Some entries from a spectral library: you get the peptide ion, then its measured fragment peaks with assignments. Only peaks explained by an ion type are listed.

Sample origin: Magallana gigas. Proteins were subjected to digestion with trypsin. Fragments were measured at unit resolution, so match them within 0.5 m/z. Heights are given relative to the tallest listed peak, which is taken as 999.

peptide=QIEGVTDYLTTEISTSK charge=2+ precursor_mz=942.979
[
    422.27 ... 82 (y(4))
    510.26 ... 86 (b(5)-NH3)
    535.35 ... 78 (y(5))
    611.38 ... 61 (b(6)-NH3)
    664.33 ... 106 (y(6))
    765.48 ... 160 (y(7))
    822.53 ... 71 (y(15)++)
    866.46 ... 359 (y(8))
    867.38 ... 68 (y(8) 13C)
    889.45 ... 98 (b(8)-NH3)
    934.01 ... 999 (precursor-H2O++)
    979.53 ... 242 (y(9))
    1001.50 ... 68 (b(9)-H2O)
    1103.40 ... 67 (b(10)-NH3)
    1142.65 ... 185 (y(10))
    1257.64 ... 261 (y(11))
    1358.67 ... 579 (y(12))
    1359.65 ... 114 (y(12) 13C)
    1463.79 ... 67 (b(13))
    1514.75 ... 115 (y(14))
    1643.79 ... 92 (y(15))
]
Confidence: 99%

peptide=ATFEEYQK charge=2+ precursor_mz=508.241
[
    173.09 ... 68 (b(2))
    302.25 ... 50 (b(3)-H2O)
    422.30 ... 491 (y(6)++)
    438.29 ... 49 (y(3))
    472.87 ... 103 (y(7)++)
    499.35 ... 999 (precursor-H2O++)
    567.24 ... 86 (y(4))
    578.25 ... 29 (b(5))
    696.38 ... 169 (y(5))
    697.38 ... 43 (y(5) 13C)
    741.36 ... 27 (b(6))
    843.41 ... 457 (y(6))
    844.44 ... 146 (y(6) 13C)
    869.36 ... 81 (b(7))
    870.34 ... 39 (b(7) 13C)
]
Confidence: 99%